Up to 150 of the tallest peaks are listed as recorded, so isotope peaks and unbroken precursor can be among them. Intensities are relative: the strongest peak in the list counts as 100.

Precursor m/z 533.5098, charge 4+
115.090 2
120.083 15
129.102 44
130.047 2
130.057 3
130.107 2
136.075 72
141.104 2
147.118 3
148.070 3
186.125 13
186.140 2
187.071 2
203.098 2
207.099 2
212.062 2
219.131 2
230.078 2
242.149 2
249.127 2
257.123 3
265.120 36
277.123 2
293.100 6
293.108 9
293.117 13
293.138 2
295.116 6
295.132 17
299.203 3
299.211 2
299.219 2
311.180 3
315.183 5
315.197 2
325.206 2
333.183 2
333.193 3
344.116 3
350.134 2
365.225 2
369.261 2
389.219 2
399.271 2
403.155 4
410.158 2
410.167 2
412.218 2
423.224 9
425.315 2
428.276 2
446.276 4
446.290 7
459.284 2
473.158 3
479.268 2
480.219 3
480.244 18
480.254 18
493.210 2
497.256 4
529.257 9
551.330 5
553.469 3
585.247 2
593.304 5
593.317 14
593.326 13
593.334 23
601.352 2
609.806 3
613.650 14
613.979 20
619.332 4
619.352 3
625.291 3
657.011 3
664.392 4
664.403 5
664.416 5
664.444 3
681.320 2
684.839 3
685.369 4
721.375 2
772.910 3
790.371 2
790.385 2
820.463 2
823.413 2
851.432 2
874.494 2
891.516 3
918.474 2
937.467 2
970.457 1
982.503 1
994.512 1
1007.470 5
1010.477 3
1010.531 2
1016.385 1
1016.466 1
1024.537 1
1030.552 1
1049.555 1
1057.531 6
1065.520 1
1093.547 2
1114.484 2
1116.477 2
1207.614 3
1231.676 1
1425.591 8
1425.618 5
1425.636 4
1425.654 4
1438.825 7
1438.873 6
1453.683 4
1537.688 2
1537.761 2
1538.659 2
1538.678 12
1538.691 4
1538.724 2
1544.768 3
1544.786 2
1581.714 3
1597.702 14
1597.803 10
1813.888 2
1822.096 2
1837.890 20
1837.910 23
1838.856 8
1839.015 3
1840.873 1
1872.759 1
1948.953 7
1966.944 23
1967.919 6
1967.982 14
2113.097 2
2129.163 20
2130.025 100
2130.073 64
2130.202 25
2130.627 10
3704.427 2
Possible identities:
1. YEGERAM(+15.99)TKDNNLLGKFE (90%)
PTMs: oxidation on M7
Elemental formula: C91H143N25O32S
Calculated mass: 2130.0052 Da
Error: +2.3 ppm
Protein match: Heat shock cognate 71 kDa protein (HSPA8, P11142)
Order not fixed by the main ion series: E4-N11, F17-E18
Fragment matches: 295.132 y2, 423.224 y3, 480.244 y4, 593.326 y5, 820.463 y7, 613.650 y16(3+), 1967.919 y17, 293.117 b2, 350.134 b3, 1425.618 b12, 1538.691 b13, 277.123 y2-18, 1966.944 b17-17, 265.120 a2, 529.257 precursor-17(4+), 333.193 int. GKF, 446.276 int. LGKF, 120.083 immonium F, 136.075 immonium Y, 613.979 y16(3+) M+1

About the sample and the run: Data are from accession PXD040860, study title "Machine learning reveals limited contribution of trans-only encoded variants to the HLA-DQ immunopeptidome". The sample derives from Homo sapiens. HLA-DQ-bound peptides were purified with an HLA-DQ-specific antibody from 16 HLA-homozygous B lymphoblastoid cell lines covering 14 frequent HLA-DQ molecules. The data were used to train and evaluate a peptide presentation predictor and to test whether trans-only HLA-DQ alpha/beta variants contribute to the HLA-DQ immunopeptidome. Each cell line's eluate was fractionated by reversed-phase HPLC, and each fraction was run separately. Recorded for this sample: run type: fraction series; strain: IHW09090; material: HLA-homozygous B lymphoblastoid cells; medium: RPMI with 15% fetal bovine serum and sodium pyruvate; extract: HLA-DQ-bound peptides (SPVL3 antibody affinity eluate); fraction: RP-HPLC fraction 21. Take into account that no protease digestion was applied to these peptides. The instrument was TripleTOF 5600.